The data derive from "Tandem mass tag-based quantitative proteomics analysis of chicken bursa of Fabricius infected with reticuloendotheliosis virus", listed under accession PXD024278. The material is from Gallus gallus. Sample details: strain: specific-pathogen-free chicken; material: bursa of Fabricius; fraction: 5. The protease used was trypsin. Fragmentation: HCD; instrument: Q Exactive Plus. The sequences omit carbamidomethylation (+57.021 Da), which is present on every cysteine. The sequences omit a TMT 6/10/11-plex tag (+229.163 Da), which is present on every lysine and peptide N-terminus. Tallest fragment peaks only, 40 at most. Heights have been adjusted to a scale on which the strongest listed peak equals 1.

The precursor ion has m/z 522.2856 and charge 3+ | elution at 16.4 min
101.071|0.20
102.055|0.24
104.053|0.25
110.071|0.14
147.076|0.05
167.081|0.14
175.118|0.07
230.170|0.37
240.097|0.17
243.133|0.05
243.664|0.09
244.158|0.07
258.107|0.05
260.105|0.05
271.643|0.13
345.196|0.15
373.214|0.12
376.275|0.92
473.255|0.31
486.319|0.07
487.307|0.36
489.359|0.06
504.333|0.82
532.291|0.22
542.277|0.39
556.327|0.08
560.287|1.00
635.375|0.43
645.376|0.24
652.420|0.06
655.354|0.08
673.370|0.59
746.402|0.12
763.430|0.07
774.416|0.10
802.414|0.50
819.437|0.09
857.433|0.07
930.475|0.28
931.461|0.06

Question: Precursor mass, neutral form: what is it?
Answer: 1563.835 Da, where the mass equals 3 times (m/z − 1.00728).

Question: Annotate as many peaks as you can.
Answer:
- imm. Q, 101.071
- imm. E, 102.055
- imm. M, 104.053
- intact tag, 230.170
- int(EQ-H2O), 240.097
- int(LE), 243.133
- y(2)-NH3 2+, 244.158
- int(EQ), 258.107
- int(QM), 260.105
- b(1), 345.196
- y(1), 376.275
- b(2), 473.255
- y(2)-H2O, 486.319
- y(2)-NH3, 487.307
- y(2), 504.333
- a(3), 532.291
- b(3)-H2O, 542.277
- b(3), 560.287
- y(3), 635.375
- a(4), 645.376
- b(4)-H2O, 655.354
- b(4), 673.370
- y(4)-NH3, 746.402
- y(4), 763.430
- a(5), 774.416
- b(5), 802.414
- b(6), 930.475

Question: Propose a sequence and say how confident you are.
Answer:
1. DQSLEQMQK: near certain, 99%

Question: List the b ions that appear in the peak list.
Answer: b1, b2, b3, b4, b5 and b6.

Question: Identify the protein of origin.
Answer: CD72 molecule (CD72, A0A3S5ZP30), residues 178 to 186 (not unique: other genes encoding it, 1).

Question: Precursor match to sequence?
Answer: A theoretical m/z of 522.2850 puts the error at +1.1 ppm.

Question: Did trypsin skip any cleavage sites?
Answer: Zero.